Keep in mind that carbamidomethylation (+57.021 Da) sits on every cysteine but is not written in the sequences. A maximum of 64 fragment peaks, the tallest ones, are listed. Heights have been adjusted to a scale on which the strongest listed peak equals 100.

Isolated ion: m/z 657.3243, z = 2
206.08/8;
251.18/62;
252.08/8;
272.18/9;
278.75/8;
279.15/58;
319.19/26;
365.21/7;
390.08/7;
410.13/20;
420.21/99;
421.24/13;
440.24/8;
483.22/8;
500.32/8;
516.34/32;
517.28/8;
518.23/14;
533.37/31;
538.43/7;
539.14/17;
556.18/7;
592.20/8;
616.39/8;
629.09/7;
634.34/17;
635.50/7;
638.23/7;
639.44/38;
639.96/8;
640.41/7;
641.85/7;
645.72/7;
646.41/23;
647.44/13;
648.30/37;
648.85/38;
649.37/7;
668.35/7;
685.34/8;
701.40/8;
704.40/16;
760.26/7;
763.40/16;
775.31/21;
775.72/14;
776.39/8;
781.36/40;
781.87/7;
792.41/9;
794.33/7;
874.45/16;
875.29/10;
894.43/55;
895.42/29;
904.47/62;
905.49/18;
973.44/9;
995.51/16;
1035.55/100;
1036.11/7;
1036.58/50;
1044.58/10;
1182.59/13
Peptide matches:
- MFMEELLTTAK - 0.99
Modifications: none | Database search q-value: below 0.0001 | Taxon: Prymnesium parvum | Precursor neutral mass: 1312.634 Da | Stretches of unproven order: T9-K11
Peak assignments:
a2: 251.18
b2: 279.15
y3: 319.19
b3: 410.13
y4: 420.21
y4 isotope: 421.24
y5-NH3: 516.34
y5-NH3 isotope: 517.28
y9++: 518.23
y5: 533.37
b4: 539.14
y6: 646.41
precursor-H2O++: 648.30
b5: 668.35
b6-H2O: 763.40
y7: 775.31
b6: 781.36
b7: 894.43
b7 isotope: 895.42
y8: 904.47
y8 isotope: 905.49
b8: 995.51
y9: 1035.55
y10: 1182.59

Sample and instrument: The sample was prepared from Prymnesium parvum. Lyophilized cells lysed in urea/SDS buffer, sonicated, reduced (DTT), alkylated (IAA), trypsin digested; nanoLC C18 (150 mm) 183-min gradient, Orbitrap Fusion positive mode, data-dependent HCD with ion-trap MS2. Recorded for this sample: strain: 12B1; material: lyophilized cell pellet; extract: tryptic peptides (urea/SDS lysate). Protease used: trypsin. Precursors were fragmented using CID; instrument: Orbitrap Fusion. Fragments were measured at unit resolution, so match them within 0.5 m/z.